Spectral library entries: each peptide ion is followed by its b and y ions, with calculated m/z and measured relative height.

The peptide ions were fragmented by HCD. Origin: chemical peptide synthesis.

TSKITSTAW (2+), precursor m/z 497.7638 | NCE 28
159.095   20 = imm(W)
189.087   3 = b2
205.097   100 = y1
276.134   27 = y2
317.182   3 = b3
360.200   1 = b7^2+
377.182   1 = y3
430.266   8 = b4
464.214   2 = y4
531.314   12 = b5
618.346   4 = b6
678.346   2 = y6
719.393   12 = b7
790.430   33 = b8
806.441   7 = y7
893.473   3 = y8

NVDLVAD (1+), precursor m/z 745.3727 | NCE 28
214.119   21 = b2
304.150   4 = y3
329.146   44 = b3
417.234   3 = y4
442.230   100 = b4
532.261   5 = y5
541.298   66 = b5
612.335   23 = b6

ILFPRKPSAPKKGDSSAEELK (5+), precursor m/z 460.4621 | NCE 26
147.113   31 = y1
227.175   26 = b2
260.197   43 = y2
295.163   6 = y5^2+
389.239   11 = y3
430.230   7 = y12^3+
512.640   2 = b14^3+
515.270   6 = y15^3+
518.282   41 = y4
541.651   4 = b15^3+
570.661   17 = b16^3+
589.319   26 = y5
594.340   20 = b17^3+
637.355   15 = b18^3+
642.353   100 = y18^3+
644.841   9 = y12^2+
676.351   6 = y6
680.359   6 = y13^2+
691.376   11 = y19^3+
763.383   7 = y7
935.432   2 = y9

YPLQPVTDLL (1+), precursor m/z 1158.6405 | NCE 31
261.123   22 = b2
374.207   30 = b3
461.261   11 = y4
502.266   100 = b4
599.319   11 = b5
657.382   87 = y6
698.387   27 = b6
914.462   25 = b8
1027.546   15 = b9

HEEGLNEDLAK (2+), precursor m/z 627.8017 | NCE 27
147.113   30 = y1
218.150   30 = y2
267.109   100 = b2
331.234   30 = y3
396.151   20 = b3
446.261   10 = y4
566.257   10 = b5
859.452   20 = y8
924.369   40 = b8
988.495   70 = y9
1037.453   20 = b9
1108.491   20 = b10
1117.537   40 = y10

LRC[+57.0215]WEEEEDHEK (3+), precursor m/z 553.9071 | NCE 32
147.113   10 = y1
207.111   5 = y3^2+
215.615   5 = b3^2+
264.624   2 = y4^2+
270.192   18 = b2
276.155   10 = y2
308.655   12 = b4^2+
329.146   3 = y5^2+
373.176   5 = b5^2+
393.667   3 = y6^2+
413.214   29 = y3
430.223   87 = b3
437.697   1 = b6^2+
458.188   4 = y7^2+
528.241   21 = y4
616.302   100 = b4
657.284   31 = y5
692.783   5 = b10^2+
745.345   59 = b5
757.304   8 = b11^2+
786.326   41 = y6
874.388   24 = b6
915.369   43 = y7
1003.430   6 = b7
1044.412   9 = y8
1230.491   2 = y9
1247.500   5 = b9

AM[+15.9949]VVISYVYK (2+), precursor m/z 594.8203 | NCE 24
147.113   7 = y1
219.080   58 = b2
310.176   10 = y2
318.148   40 = b3
409.245   4 = y3
417.217   15 = b4
530.301   5 = b5
559.302   10 = y9^2+
572.308   6 = y4
659.340   30 = y5
772.424   53 = y6
780.396   1 = b7
871.492   70 = y7
879.464   1 = b8
970.561   100 = y8

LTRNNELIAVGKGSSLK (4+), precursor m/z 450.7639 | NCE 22
147.113   9 = y1
186.124   3 = b3^2+
215.139   6 = b2
260.197   3 = y2
300.167   4 = b5^2+
320.534   7 = y10^3+
338.703   7 = y7^2+
358.229   4 = y11^3+
364.688   41 = b6^2+
388.237   19 = y8^2+
421.230   13 = b7^2+
423.756   74 = y9^2+
437.258   6 = b12^3+
477.772   3 = b8^2+
480.298   100 = y10^2+
485.283   4 = b4
491.282   6 = y5
513.291   3 = b9^2+
529.306   26 = y15^3+
536.840   60 = y11^2+
562.988   83 = y16^3+
599.326   6 = b5
601.361   6 = y12^2+
676.399   10 = y7
728.369   19 = b6
775.467   4 = y8
841.453   9 = b7
846.504   6 = y9

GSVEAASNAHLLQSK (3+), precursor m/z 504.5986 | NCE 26
145.061   8 = b2
147.113   4 = y1
234.145   8 = y2
244.129   6 = b3
362.203   4 = y3
363.219   3 = y6^2+
373.172   5 = b4
398.737   1 = y7^2+
444.209   2 = b5
455.759   3 = y8^2+
475.287   6 = y4
499.275   23 = y9^2+
534.793   44 = y10^2+
570.312   100 = y11^2+
588.372   5 = y5
634.833   95 = y12^2+
684.367   17 = y13^2+
725.430   8 = y6
796.468   5 = y7
910.510   3 = y8
997.543   5 = y9
1068.580   2 = y10

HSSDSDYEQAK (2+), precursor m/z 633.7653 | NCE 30
147.113   27 = y1
218.150   12 = y2
225.098   75 = b2
346.208   10 = y3
427.157   6 = b4
461.165   8 = b8^2+
475.251   6 = y4
560.713   6 = b10^2+
629.216   27 = b6
638.314   22 = y5
792.279   8 = b7
840.373   12 = y7
921.322   31 = b8
955.400   20 = y8
1042.432   84 = y9
1049.381   12 = b9
1120.418   10 = b10
1129.464   100 = y10